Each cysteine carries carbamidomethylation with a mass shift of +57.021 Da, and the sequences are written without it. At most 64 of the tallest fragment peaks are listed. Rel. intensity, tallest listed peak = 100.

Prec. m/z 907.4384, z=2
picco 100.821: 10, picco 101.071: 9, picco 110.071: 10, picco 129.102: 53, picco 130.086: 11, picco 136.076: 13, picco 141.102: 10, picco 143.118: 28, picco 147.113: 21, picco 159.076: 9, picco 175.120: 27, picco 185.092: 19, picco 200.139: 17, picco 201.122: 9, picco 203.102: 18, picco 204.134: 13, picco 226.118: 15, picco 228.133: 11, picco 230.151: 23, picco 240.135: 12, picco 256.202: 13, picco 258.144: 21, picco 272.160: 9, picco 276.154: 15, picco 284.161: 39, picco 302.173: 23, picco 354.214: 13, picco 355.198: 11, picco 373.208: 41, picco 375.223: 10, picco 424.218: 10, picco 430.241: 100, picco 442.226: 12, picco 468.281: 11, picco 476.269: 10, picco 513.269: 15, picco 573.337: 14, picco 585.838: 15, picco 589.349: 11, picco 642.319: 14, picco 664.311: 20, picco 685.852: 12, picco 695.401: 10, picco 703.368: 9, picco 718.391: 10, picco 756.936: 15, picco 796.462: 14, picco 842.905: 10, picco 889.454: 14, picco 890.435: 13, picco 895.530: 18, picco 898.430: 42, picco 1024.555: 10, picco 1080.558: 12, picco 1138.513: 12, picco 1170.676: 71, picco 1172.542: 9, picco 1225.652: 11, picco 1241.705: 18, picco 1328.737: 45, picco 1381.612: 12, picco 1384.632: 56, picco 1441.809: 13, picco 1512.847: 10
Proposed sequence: EANECLWIRPDAPSR [good]
Mods: only the fixed ones | Elemental formula: C77H120N24O25S | Theoretical neutral mass: 1812.8577 Da | Precursor mass error: +2.5 ppm | Share of listed intensity explained: 23% | Bonds covered: 5 of 14 | Observed mass: 1812.862 Da | Order not fixed by the main ion series: A2-E4, C5-R9, P10-D11, A12-S14
Peak assignments: 430.241 -> y(4), 1384.632 -> b(11), 898.430 -> parent-H2O²⁺, 175.120 -> y(1), 642.319 -> y(6), 1080.558 -> y(9)-NH3, 685.852 -> y(11)²⁺, 842.905 -> y(14)²⁺, 1172.542 -> b(9)
Further peaks fit a co-eluting peptide: TTVALSAPQKVELTVEK, 2+, precursor 907.52. Ions: 147.113 -> y(1), 203.102 -> b(2), 276.154 -> y(2), 302.173 -> b(3), 373.208 -> b(4), 375.223 -> y(3), 476.269 -> y(4), 1170.676 -> y(10), 1241.705 -> y(11), 1328.737 -> y(12)

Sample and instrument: Sample organism: Equus caballus. Conditions of this sample: material: embryo (conceptus). Protease used: trypsin. Instrument and fragmentation method: Q Exactive HF, HCD.